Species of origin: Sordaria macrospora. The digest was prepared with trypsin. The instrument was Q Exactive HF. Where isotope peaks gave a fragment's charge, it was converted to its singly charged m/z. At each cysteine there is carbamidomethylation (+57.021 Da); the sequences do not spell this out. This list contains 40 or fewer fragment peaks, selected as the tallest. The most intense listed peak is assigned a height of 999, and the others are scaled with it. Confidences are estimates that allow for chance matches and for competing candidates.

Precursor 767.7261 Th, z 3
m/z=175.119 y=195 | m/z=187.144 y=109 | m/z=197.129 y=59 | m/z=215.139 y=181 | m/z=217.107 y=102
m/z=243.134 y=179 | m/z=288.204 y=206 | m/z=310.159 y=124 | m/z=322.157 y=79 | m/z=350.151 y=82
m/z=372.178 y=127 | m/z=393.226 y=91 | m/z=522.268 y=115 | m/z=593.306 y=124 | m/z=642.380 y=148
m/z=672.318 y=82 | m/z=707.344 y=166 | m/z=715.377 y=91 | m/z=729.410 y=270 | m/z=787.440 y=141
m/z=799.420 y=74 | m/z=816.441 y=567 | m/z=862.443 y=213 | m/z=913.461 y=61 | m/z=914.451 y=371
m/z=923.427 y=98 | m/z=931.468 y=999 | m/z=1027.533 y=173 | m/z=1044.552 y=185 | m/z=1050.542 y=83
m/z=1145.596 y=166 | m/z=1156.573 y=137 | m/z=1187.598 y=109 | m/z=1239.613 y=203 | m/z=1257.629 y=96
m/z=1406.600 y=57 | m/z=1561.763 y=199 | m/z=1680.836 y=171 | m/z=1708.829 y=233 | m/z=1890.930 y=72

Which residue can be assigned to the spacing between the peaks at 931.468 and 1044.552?
The step is 113.084; leucine or isoleucine (L/I) has residue mass 113.084 and matches it.

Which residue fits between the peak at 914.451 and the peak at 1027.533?
Spacing 113.082 -> leucine or isoleucine (L/I), residue mass 113.084.

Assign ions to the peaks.
175.119,y1
215.139,a2
243.134,b2
288.204,y2
372.178,b3
642.380,y3
729.410,y4
799.420,b7
816.441,y5
913.461,y6-H2O
914.451,b8
931.468,y6
1027.533,b9
1044.552,y7
1145.596,y8
1156.573,b10
1239.613,b11-H2O
1257.629,b11

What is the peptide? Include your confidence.
LEELKGEDIETLDSSK(+226.08)IR [highly likely]